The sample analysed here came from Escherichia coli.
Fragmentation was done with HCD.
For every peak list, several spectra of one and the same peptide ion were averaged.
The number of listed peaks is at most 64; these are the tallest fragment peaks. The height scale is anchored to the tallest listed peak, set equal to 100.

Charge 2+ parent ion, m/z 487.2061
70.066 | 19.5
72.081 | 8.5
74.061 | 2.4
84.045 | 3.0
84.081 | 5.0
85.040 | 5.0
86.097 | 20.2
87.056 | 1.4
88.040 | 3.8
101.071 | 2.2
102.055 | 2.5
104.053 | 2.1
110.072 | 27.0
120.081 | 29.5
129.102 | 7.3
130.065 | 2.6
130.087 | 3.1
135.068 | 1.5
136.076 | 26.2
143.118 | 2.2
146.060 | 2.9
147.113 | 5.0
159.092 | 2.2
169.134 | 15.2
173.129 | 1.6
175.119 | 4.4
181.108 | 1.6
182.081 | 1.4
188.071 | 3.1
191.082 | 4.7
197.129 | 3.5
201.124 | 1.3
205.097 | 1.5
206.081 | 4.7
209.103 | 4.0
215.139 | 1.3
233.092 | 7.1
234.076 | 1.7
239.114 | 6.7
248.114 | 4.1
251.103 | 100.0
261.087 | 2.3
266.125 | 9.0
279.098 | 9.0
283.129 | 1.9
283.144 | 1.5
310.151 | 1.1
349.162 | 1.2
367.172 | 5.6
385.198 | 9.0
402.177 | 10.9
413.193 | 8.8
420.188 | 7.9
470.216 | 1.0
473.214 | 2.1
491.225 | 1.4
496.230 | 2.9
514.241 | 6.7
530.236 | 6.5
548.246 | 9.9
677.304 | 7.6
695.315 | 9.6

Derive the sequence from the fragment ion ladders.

Precursor at m/z 487.2061 and 2+, hence neutral mass 972.398 Da.

y ladder (C-terminus first), start = water + proton (19.018):
y1 182.081: +163.063 = Y
y2 283.129: +101.048 = T
y3 420.188: +137.059 = H
y4 491.225: +71.037 = A
y5 548.246: +57.021 = G
y6 695.315: +147.069 = F
Last y -> MH+ (whole peptide): 278.09 = a gap consistent with D + Y, or F + M, or M + M(+15.99)

So far the sequence reads <gap 278.09>FGAHTY, with masses in place of the unread parts.

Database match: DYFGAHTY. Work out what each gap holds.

DY weighs 278.090, for the gap of 278.09.
Its calculated mass is 972.398 Da, and the precursor gives 972.398.

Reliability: 0.99
Fragment matches: 74.061 [imm(T)]; 88.040 [a1]; 110.072 [imm(H)]; 120.081 [imm(F)]; 136.076 [imm(Y)]; 181.108 [internal-AH-CO]; 182.081 [y1]; 205.097 [internal-FG]; 209.103 [internal-AH]; 239.114 [internal-HT]; 251.103 [a2]; 261.087 [b2-H2O]; 266.125 [internal-GAH]; 279.098 [b2]; 283.129 [y2]; 310.151 [internal-AHT]; 367.172 [internal-GAHT]; 402.177 [y3-H2O]; 413.193 [internal-FGAH]; 420.188 [y3]; 473.214 [y4-H2O]; 491.225 [y4]; 530.236 [y5-H2O]; 548.246 [y5]; 677.304 [y6-H2O]; 695.315 [y6]